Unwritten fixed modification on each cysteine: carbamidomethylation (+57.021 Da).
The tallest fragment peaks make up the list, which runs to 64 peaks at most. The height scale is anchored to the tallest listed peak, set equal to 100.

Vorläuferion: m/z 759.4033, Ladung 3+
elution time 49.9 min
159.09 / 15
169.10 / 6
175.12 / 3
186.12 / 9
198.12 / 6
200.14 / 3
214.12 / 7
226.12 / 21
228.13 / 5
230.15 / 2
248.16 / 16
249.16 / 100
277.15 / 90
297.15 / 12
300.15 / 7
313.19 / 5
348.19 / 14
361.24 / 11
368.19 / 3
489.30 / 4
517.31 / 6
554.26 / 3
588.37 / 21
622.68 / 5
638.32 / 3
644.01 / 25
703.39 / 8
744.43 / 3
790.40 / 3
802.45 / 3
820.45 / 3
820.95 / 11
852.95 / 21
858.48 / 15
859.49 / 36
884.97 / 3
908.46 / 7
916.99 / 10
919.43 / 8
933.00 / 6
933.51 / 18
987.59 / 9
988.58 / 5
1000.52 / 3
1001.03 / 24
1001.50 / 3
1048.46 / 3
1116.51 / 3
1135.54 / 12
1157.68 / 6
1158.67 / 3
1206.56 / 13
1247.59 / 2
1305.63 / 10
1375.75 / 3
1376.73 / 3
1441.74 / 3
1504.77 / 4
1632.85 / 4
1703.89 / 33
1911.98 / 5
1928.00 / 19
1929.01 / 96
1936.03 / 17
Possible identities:
#1 YLAPQAQEM(ox)AGLKGVDVQLTK: 99%
Chemical formula: C100H166N26O32S; Mass error: -0.1 ppm; Intensity explained: 65%; From protein: Lon protease homolog, mitochondrial (PIM1, A0A8S9A5D7); Species: Sordaria macrospora; Measured neutral mass: 2275.188 Da; Residues the ladder does not order: Y1-L2, P4-Q5, Q7-E8, G11-L12, G14-V15, T20-K21
Matched peaks: {"169.10": "int AP", "186.12": "int KG", "198.12": "int PQ-28", "200.14": "int VQ-28", "226.12": "int PQ", "228.13": "int VQ", "230.15": "y2-18", "248.16": "y2", "249.16": "a2", "277.15": "b2", "297.15": "int APQ", "348.19": "b3", "361.24": "y3", "368.19": "int APQA", "489.30": "y4", "554.26": "int PQAQE", "588.37": "y5", "703.39": "y6", "859.49": "y8", "987.59": "y9", "1000.52": "y19^2", "1048.46": "b9", "1157.68": "y11", "1375.75": "y13", "1632.85": "y15", "1703.89": "y16", "1911.98": "y18-17", "1929.01": "y18", "1936.03": "y19-64"}
Probable co-eluting peptide: NVVASEEFPEELR [z=2] - y1 175.12, b2 214.12, b3 313.19, y6 790.40, y10 1206.56, y11 1305.63

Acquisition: Sample: Sordaria macrospora. Sample conditions: strain: R19027 (wild type); genotype: wild type; genome: PRJNA391581; material: mycelium; time: 7 days; medium: BMM liquid medium; method: trypsin digestion, pH 8. Enzyme used for proteolysis: trypsin.